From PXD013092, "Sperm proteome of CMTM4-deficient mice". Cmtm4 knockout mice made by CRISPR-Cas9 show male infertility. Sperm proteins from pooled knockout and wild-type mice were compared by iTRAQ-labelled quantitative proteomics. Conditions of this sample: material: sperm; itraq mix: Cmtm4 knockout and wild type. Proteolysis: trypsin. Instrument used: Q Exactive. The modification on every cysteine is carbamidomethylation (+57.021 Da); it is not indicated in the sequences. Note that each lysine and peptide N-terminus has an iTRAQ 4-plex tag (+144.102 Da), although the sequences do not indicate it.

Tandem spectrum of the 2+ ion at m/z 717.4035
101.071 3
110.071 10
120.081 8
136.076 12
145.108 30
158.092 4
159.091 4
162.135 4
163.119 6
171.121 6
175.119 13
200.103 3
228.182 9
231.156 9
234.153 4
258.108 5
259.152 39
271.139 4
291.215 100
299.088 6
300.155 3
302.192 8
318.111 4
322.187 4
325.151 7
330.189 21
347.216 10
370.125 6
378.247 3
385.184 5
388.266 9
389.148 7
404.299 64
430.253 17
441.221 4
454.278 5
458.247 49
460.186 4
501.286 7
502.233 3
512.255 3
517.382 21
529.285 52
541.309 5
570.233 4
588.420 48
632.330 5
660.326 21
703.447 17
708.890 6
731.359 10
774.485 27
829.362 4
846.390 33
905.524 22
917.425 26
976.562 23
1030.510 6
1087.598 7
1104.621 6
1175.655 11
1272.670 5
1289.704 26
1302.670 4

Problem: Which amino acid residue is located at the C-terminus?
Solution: Lysine (K).

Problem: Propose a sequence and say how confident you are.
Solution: NAQAMADALLK 0.99

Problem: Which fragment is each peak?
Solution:
101.071,imm Q
145.108,cleaved tag
200.103,int AQ
231.156,a1+
258.108,int ADA
259.152,b1+
271.139,int AQA
291.215,y1+
300.155,int DAL
302.192,a2+
318.111,int MAD
330.189,b2+
389.148,int AMAD
404.299,y2+
430.253,a3+
441.221,b3-NH3+
458.247,b3+
512.255,b4-NH3+
517.382,y3+
529.285,b4+
588.420,y4+
632.330,a5+
660.326,b5+
703.447,y5+
708.890,precursor-NH3++
731.359,b6+
774.485,y6+
829.362,b7-NH3+
846.390,b7+
905.524,y7+
917.425,b8+
976.562,y8+
1030.510,b9+
1087.598,y9-NH3+
1104.621,y9+
1175.655,y10+

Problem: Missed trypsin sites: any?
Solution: No site was missed.